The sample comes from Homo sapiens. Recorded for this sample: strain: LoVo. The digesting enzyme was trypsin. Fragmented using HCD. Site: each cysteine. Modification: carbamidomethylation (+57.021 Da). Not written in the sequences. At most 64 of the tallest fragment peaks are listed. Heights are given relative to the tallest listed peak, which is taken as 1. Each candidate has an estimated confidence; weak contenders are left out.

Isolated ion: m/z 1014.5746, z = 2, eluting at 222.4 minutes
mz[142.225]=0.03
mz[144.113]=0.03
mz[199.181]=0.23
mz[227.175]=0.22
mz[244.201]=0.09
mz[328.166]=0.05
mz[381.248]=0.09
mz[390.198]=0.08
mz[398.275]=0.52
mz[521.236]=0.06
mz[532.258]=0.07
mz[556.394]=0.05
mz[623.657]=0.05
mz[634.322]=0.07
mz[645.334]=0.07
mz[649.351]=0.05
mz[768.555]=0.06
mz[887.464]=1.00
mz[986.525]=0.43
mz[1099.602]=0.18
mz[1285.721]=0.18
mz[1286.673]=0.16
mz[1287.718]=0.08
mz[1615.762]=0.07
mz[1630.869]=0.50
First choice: (carb)-LLKPFTWIVPGVLMGGEK (fairly high)
Modifications: carbamylation on the N-terminus
Formula: C97H154N22O23S
Monoisotopic mass: 2027.1278 Da
Precursor error: +3.4 ppm
Share of listed intensity explained: 74%
Bonds covered: 8 of 17
Source protein: ATP-dependent DNA helicase DDX31 (DDX31, Q9H8H2)
Residues: 328-345
Measured neutral mass: 2027.135 Da
Assignments:
381.248	b3-NH3
390.198	y4
398.275	b3
521.236	y5
532.258	int. PFTW
634.322	y6
645.334	int. PFTWI
887.464	y9
986.525	y10
1099.602	y11
1285.721	y12
1630.869	y15